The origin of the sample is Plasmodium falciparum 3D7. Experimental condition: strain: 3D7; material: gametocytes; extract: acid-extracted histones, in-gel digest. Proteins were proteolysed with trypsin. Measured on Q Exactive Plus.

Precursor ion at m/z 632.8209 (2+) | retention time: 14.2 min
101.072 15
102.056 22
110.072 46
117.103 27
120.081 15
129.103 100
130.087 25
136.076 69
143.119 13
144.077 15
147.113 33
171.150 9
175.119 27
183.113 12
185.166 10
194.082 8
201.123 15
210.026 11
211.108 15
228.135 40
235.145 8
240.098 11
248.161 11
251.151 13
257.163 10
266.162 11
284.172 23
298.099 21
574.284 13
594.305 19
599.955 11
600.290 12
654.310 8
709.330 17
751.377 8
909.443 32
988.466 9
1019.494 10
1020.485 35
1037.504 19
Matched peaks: y1-H2O = 129.103 | Imm-Y = 136.076 | Imm-H = 110.072 | b2 = 228.135 | y8-NH3 = 1020.485 | y1 = 147.113 | y7 = 909.443 | y1-NH3 = 130.087 | y2 = 284.172 | y4 = 594.305 | y8 = 1037.504 | y5 = 709.330 | b2-NH3 = 211.108 | Imm-F = 120.081 | internal SI = 201.123 | Imm-Q = 101.072 | y9-H2O^2 = 574.284 | internal SI-H2O = 183.113 | y2-H2O = 266.162 | y8-H2O = 1019.494 | b6-NH3 = 654.310
Leading candidate: VQQSIDYFHK
Chance of being right: 99%
PTMs: none
Chemical formula: C58H85N15O17
Monoisotopic mass: 1263.6248 Da
Cleavages seen: 6 of 9
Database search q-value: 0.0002
Protein: Thioredoxin-like protein (PF3D7_0905000, Q8I399)
Position in protein: 236-245
Species: Plasmodium falciparum